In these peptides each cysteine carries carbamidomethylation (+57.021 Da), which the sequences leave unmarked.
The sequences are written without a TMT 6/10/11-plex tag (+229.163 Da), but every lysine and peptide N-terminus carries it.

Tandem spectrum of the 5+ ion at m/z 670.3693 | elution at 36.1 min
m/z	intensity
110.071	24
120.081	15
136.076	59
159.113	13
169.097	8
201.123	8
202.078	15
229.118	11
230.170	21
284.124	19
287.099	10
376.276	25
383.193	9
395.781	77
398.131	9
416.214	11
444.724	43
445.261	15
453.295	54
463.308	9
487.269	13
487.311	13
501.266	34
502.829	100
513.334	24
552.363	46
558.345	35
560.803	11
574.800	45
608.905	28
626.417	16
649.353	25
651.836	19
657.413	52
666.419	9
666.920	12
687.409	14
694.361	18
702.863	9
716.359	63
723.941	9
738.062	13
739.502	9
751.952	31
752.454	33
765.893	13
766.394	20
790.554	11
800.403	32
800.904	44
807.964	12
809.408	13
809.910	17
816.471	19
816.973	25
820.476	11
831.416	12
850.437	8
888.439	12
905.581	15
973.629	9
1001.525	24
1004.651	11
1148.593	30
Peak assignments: 376.28 [y1], 790.55 [y3], 395.78 [y3++], 905.58 [y4], 453.30 [y4++], 1004.65 [y5], 502.83 [y5++], 552.36 [y6++], 608.91 [y7++], 666.42 [y8++], 751.95 [y10++], 816.47 [y11++], 694.36 [b4], 831.42 [b5], 416.21 [b5++], 888.44 [b6], 444.72 [b6++], 1001.53 [b7], 501.27 [b7++], 1148.59 [b8], 574.80 [b8++], 651.84 [b10++], 716.36 [b11++], 765.89 [b12++], 809.41 [b13++], 657.41 [y8-H2O++], 807.96 [y11-NH3++], 800.40 [b13-H2O++], 201.12 [internal EV-CO], 229.12 [internal EV], 284.12 [internal PGE], 287.10 [internal GND], 383.19 [internal PGEV], 110.07 [Imm-H], 120.08 [Imm-F], 136.08 [Imm-Y], 230.17 [cleaved tag], 666.92 [y8++ iso1], 752.45 [y10++ iso1], 766.39 [b12++ iso1], 800.90 [b13-H2O++ iso1], 809.91 [b13++ iso1], 816.97 [y11++ iso1]
Leading candidate: YDSVHGIFPGEVSVEGNDLVVN[+0.9840]GKK, very high
Modified residues: deamidation on N22 | Calculated monoisotopic mass: 3346.8018 Da | Precursor error: +2.5 ppm | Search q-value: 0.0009 | Order not fixed by the main ion series: Y1-V4, P9-G10, G16-N17, G23-K24

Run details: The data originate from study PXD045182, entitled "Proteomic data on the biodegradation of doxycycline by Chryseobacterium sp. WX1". The sample was obtained from Chryseobacterium sp. P567. Proteolytic enzyme: trypsin. Precursors were fragmented using HCD; instrument: Orbitrap Exploris 480.